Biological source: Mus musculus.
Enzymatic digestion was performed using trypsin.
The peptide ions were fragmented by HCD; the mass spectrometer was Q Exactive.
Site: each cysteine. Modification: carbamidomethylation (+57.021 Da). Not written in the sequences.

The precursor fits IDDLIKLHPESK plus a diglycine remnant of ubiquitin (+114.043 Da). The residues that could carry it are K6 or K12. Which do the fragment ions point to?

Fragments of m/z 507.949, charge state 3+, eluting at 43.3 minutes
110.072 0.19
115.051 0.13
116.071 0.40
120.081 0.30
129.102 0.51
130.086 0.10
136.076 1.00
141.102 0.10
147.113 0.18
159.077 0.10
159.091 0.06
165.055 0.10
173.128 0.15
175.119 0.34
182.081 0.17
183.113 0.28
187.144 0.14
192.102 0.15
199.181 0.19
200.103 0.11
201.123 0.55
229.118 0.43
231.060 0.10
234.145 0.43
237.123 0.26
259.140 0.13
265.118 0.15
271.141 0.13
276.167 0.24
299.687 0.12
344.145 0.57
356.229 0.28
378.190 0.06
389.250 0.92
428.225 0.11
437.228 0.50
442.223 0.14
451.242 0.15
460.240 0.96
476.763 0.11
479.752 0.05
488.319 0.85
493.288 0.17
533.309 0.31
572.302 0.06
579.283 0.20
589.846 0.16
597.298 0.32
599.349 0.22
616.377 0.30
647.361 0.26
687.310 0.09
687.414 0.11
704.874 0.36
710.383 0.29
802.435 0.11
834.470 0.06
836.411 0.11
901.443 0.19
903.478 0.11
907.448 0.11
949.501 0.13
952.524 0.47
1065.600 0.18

Modification site K6, peptide IDDLIK(+114.04)LHPESK. The ion evidence from y(2) at 234.145, y(4) at 460.240 and y(5) at 597.298 matches a modified K6 and not a modification on K12.

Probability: 99%
Matched peaks: 147.113 (y(1) +K); 234.145 (y(2) +S); 460.240 (y(4) +PE); 597.298 (y(5) +H); 710.383 (y(6) +L); 952.524 (y(7) +K(+114.04)); 476.763 (y(7)^2+); 1065.600 (y(8) +I); 533.309 (y(8)^2+); 589.846 (y(9)^2+ +L); 647.361 (y(10)^2+ +D); 704.874 (y(11)^2+ +D); 229.118 (b(2) +ID); 344.145 (b(3) +D); 129.102 (y(1)-18); 130.086 (y(1)-17); 579.283 (y(5)-18); 201.123 (a(2)); 493.288 (internal K(+114.04)LH); 110.072 (imm. H)